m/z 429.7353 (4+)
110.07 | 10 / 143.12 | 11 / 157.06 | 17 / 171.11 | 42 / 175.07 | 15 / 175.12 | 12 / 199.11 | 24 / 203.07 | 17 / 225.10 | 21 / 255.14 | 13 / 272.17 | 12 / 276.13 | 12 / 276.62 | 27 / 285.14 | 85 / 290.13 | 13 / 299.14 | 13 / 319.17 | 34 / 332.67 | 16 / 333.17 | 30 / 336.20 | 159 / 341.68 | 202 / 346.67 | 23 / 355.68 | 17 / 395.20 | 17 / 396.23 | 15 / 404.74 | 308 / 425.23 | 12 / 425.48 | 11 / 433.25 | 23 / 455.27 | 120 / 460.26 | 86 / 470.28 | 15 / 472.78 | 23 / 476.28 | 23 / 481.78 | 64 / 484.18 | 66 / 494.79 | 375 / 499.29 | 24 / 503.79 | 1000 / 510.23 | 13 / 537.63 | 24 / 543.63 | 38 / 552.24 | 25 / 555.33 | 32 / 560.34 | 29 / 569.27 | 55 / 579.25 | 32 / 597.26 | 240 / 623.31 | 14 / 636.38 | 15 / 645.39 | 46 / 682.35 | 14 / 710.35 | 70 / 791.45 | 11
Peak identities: y1 = 175.12, y2 = 272.17, y5 = 555.33, y7^2 = 404.74, y8^2 = 455.27, y9^2 = 503.79, y9^3 = 336.20, y10^2 = 560.34, y12^2 = 645.39, y13^3 = 476.28, y15^3 = 543.63, b2 = 203.07, b5 = 484.18, b6 = 597.26, b6^2 = 299.14, b7 = 710.35, b7^2 = 355.68, y2-NH3 = 255.14, y7-NH3 = 791.45, y7-NH3^2 = 396.23, y9-H2O^2 = 494.79, y12-H2O^2 = 636.38, b6-H2O = 579.25, b6-H2O^2 = 290.13, b7-H2O^2 = 346.67, a2 = 175.07, a6 = 569.27, a7 = 682.35, precursor-H2O^4 = 425.23, internal GL-CO = 143.12, internal GL = 171.11, internal PT = 199.11, internal SH = 225.10, internal SHGL = 395.20, Imm-H = 110.07, precursor-H2O^4 M+1 = 425.48
Peptide matches:
1) SDSHGLLPTPRPSVPR [99%]
Modifications: none
Mass error: +0.4 ppm
Cleavages seen: 12 of 15
Order not fixed by the main ion series: P10-R11, P12-V14

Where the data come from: Experimental condition: run type: standard. Fragmentation method: HCD. Source: synthetic peptides.